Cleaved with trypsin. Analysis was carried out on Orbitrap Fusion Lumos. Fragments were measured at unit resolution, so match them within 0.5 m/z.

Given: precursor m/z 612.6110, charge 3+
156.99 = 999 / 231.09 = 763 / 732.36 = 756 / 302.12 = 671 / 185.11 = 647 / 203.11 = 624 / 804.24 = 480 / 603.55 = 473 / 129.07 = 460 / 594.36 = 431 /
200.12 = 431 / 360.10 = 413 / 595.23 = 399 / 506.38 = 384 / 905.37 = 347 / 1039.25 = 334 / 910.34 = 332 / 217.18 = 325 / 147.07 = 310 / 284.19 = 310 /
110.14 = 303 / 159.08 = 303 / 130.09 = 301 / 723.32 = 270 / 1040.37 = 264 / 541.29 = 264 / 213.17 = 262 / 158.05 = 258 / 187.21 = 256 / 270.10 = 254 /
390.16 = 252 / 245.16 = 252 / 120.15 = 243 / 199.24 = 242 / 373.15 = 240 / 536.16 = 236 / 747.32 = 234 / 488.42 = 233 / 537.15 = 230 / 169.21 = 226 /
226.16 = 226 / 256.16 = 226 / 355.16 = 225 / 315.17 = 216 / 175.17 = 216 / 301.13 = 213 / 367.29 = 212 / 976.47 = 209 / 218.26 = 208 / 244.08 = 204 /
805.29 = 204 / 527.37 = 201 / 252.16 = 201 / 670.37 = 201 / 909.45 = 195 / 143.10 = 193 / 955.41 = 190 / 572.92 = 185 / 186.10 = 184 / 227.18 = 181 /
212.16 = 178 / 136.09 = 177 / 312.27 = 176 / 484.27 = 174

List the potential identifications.
TEAAPFDQATGGYHGGEK - 99%

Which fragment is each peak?
y_1+ (147.07), y_4+ (390.16), y_5+ (527.37), y_7+ (747.32), y_8+ (804.24), y_9+ (905.37), y_10+ (976.47), b_2+ (231.09), b_3+ (302.12), b_4+ (373.15), y_1-H2O+ (129.07), y_3-H2O+ (315.17), b_4-H2O+ (355.16), a_2+ (203.11), y_16+++ or b_11-H2O++ (536.16), y_14++ or b_7+ (732.36), imm(H) (110.14), imm(F) (120.15), imm(Y) (136.09), y_8+ isotope (805.29)

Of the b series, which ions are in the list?
b2, b3 and b4.